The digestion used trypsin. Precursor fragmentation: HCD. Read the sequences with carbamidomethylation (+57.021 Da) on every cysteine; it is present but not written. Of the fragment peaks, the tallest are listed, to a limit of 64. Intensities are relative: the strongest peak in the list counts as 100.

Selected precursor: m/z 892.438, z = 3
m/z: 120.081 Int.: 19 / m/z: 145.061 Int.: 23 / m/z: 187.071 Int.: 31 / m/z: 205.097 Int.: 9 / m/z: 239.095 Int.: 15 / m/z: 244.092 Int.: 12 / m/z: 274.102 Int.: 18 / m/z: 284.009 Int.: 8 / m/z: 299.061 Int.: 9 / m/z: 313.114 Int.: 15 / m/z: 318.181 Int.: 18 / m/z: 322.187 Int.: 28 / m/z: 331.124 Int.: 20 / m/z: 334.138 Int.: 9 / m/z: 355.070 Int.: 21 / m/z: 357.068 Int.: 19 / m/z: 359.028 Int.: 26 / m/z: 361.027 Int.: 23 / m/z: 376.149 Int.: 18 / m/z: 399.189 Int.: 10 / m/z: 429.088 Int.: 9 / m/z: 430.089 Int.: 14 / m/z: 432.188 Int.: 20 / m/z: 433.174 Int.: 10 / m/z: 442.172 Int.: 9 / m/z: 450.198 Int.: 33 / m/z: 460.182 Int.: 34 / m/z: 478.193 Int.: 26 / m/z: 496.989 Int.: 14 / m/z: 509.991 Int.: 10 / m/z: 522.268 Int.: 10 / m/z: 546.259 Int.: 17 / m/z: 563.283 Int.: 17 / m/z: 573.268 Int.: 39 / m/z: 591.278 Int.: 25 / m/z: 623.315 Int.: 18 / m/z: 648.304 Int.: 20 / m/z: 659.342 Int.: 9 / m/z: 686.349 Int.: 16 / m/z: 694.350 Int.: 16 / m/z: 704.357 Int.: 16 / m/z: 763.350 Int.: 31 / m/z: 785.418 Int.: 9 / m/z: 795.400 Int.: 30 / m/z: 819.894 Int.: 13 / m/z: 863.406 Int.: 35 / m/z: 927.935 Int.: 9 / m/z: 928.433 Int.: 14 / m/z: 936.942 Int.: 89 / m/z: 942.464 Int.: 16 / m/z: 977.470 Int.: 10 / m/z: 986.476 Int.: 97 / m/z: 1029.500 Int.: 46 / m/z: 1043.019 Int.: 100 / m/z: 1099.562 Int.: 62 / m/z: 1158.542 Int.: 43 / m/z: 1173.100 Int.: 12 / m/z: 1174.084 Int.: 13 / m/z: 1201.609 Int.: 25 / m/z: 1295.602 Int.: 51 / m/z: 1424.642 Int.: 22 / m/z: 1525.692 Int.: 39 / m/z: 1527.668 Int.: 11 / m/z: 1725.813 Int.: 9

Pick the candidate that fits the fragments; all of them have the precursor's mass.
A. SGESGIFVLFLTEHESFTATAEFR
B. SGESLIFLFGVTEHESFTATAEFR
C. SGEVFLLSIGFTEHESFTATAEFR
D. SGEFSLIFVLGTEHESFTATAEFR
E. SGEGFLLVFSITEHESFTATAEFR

Selected: E, SGEGFLLVFSITEHESFTATAEFR.

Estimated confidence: secure
Peak labels: 322.187 is y2 | 522.268 is y4 | 623.315 is y5 | 694.350 is y6 | 795.400 is y7 | 942.464 is y8 | 1029.500 is y9 | 1158.542 is y10 | 1295.602 is y11 | 648.304 is y11++ | 1424.642 is y12 | 1525.692 is y13 | 763.350 is y13++ | 819.894 is y14++ | 1725.813 is y15 | 863.406 is y15++ | 936.942 is y16++ | 986.476 is y17++ | 1043.019 is y18++ | 1099.562 is y19++ | 1173.100 is y20++ | 1201.609 is y21++ | 145.061 is b2 | 274.102 is b3 | 331.124 is b4 | 478.193 is b5 | 591.278 is b6 | 704.357 is b7 | 927.935 is y16-H2O++ | 928.433 is y16-NH3++ | 977.470 is y17-H2O++ | 313.114 is b4-H2O | 460.182 is b5-H2O | 573.268 is b6-H2O | 686.349 is b7-H2O | 785.418 is b8-H2O | 450.198 is a5 | 563.283 is a6 | 187.071 is internal GE | 205.097 is internal GF | 244.092 is internal GEG | 318.181 is internal GFL | 334.138 is internal EGF | 120.081 is Imm-F